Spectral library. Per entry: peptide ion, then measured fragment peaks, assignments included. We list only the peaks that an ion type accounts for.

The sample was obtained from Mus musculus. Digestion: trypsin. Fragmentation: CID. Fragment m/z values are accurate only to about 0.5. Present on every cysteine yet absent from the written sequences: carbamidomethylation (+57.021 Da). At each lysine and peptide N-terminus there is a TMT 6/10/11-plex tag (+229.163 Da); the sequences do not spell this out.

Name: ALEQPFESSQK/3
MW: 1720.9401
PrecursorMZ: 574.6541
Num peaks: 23
339.8 82 y4++
376.2 999 y1
377.0 104 y1 13C
404.1 67 y5++
458.2 226 b6++
487.2 76 y2-NH3
504.2 397 y2
522.7 563 b7++
526.3 148 y7++
543.4 59 b3
557.1 221 b8-H2O++
566.2 350 b8++
568.5 595 parent-H2O+++
591.5 300 y3
600.8 488 b9-H2O++
609.5 104 b9++
664.7 105 b10-H2O++
671.2 333 b4
672.1 64 b4 13C
673.6 146 b10++
678.2 172 y4
807.2 68 y5
1044.3 127 b7
Probability correct: 99%

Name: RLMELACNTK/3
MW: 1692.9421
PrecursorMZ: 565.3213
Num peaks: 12
376.3 177 y1
380.2 157 b4++
436.7 93 b5++
472.4 238 b6++
477.2 134 y2
552.1 188 b7++
559.4 999 parent-H2O+++
591.3 183 y3
609.3 141 b8++
659.7 100 b9++
742.4 99 b4-NH3
751.2 115 y4
Probability correct: 99%

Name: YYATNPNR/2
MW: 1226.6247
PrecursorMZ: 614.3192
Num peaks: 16
365.2 66 a1
369.1 75 y3-NH3
386.2 55 y3
393.2 153 b1
556.2 80 b2
599.2 73 a3
601.3 124 y5
605.5 999 parent-H2O++
627.2 74 b3
672.2 99 y6
728.2 62 b4
824.2 65 b5-H2O
835.2 281 y7
842.2 277 b5
843.3 66 b5 13C
1053.3 130 b7
Probability correct: 99%